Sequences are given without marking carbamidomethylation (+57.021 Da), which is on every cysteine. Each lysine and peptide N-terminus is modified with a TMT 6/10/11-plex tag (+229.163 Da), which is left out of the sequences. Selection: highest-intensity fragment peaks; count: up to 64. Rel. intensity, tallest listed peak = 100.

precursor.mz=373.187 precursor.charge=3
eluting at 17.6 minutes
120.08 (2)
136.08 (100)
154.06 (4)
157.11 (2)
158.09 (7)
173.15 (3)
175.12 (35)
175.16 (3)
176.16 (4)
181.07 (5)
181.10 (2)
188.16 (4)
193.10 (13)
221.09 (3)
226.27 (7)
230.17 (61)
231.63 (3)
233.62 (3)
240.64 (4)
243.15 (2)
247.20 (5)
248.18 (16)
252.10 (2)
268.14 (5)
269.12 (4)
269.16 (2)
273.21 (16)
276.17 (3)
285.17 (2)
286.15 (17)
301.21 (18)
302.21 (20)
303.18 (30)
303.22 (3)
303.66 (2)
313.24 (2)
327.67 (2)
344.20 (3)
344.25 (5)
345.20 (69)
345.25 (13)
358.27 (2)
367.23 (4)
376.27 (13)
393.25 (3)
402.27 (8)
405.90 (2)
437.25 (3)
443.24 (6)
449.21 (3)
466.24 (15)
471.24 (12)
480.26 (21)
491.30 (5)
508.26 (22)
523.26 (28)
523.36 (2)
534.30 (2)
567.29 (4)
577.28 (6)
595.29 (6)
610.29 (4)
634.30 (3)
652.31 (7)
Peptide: DYSGYQR, almost certain, 99%
Modified residues: only the fixed ones; Calculated mass: 1116.5403 Da; Bonds covered: 6 of 6; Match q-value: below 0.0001; Observed mass: 1116.539 Da; Residues whose order the peaks leave open: none
Peak annotations: {"Y immonium": 136.08, "b1": 345.20, "cleaved tag": 230.17, "y1": 175.12, "y2": 303.18, "y4": 523.26, "b2": 508.26, "a2": 480.26, "y2-NH3": 286.15, "y3": 466.24, "int GY-CO": 193.10, "y1-NH3": 158.09, "b4": 652.31, "b3-H2O": 577.28, "b3": 595.29, "y5": 610.29, "a3": 567.29, "b4-H2O": 634.30, "y3^2+": 233.62, "y3-NH3": 449.21, "int GY": 221.09, "y2-H2O": 285.17, "y1-H2O": 157.11}

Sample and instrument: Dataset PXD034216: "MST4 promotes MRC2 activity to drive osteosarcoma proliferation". Sample origin: Homo sapiens. Experimental condition: strain: SaOS-2; material: osteosarcoma cells; tmt mix: MST4 overexpression and empty vector control, three replicates each. The protein sample was treated with trypsin for digestion. Spectra from Orbitrap Fusion, fragmentation method HCD.